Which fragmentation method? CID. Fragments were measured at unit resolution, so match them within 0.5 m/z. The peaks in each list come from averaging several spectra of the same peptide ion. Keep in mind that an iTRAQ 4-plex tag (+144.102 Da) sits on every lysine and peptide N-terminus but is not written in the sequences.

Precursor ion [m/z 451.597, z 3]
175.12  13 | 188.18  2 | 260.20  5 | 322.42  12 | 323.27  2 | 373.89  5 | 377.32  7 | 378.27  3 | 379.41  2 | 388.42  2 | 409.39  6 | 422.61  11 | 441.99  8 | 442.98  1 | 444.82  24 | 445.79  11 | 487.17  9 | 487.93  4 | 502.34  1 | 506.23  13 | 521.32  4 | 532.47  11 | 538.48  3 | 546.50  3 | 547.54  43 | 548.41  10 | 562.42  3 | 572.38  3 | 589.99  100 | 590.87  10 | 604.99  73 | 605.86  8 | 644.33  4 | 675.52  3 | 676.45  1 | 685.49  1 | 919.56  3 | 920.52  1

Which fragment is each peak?
b8(2+) (589.99), y8(2+) (547.54), y1 (175.12), b7(2+) (532.47), b1 (260.20), y5(2+) (373.89), y3 (562.42), y8-18(2+) (538.48), y4 (675.52), y4+i (676.45)

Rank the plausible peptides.
DFSLALKDR
Match confidence: 0.99
Competing matches: -

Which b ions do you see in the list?
b1, b7 and b8.

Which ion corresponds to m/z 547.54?
m/z 547.54: y8(2+), the last 8 residues (FSLALKDR), charge 2+.

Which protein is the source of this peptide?
Oxygen-evolving enhancer protein 3-2, chloroplastic (PSBQ2, Q41932), residues 110 to 118.